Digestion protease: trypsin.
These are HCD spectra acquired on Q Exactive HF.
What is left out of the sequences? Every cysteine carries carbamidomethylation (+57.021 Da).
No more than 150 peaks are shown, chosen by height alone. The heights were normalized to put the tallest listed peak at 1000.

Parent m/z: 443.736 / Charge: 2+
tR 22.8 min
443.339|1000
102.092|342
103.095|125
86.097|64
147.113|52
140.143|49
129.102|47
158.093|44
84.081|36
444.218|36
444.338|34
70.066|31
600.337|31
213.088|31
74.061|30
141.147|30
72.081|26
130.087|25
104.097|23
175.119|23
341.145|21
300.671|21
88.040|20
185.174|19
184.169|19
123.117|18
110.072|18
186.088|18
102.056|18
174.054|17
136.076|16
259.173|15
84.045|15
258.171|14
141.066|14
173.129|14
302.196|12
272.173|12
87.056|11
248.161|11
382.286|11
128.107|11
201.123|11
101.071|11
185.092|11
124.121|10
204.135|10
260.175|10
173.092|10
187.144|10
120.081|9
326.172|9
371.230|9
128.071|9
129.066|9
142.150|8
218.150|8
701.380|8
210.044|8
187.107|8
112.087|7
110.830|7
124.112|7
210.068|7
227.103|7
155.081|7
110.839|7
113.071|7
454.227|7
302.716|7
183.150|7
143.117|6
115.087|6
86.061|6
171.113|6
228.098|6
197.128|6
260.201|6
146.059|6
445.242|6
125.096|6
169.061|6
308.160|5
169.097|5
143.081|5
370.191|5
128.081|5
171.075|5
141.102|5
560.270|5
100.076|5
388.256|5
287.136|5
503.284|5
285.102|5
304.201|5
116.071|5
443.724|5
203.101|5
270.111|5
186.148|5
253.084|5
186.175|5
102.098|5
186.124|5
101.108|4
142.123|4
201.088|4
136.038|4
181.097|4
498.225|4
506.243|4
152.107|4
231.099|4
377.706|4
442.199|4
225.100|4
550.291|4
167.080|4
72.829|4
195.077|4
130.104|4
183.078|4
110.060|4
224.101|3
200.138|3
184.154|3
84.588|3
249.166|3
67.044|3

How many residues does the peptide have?
Residues: 8.

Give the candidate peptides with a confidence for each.
1) NATPDQLK 99%

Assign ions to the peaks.
70.066 imm P, 74.061 imm T, 84.045 imm Q-NH3, 84.081 imm K-NH3, 86.097 imm L/I, 87.056 a1+, 88.040 imm D, 101.071 imm Q, 101.108 imm K, 129.102 y1-H2O+, 130.087 y1-NH3+, 130.104 y1-H2O+ isotope, 147.113 y1+, 158.093 a2+, 169.061 b2-NH3+, 186.088 b2+, 270.111 b3-NH3+, 287.136 b3+, 300.671 y5++, 341.145 PDQ internal, 371.230 y3-NH3+, 377.706 y7-H2O++, 388.256 y3+, 454.227 PDQL internal, 503.284 y4+, 600.337 y5+, 701.380 y6+

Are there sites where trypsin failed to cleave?
None present.

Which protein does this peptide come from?
SXP/RAL-2 family protein Ani s 5-like cation-binding domain-containing protein (srlf-34, Q23683, Caenorhabditis elegans), residues 29 to 36.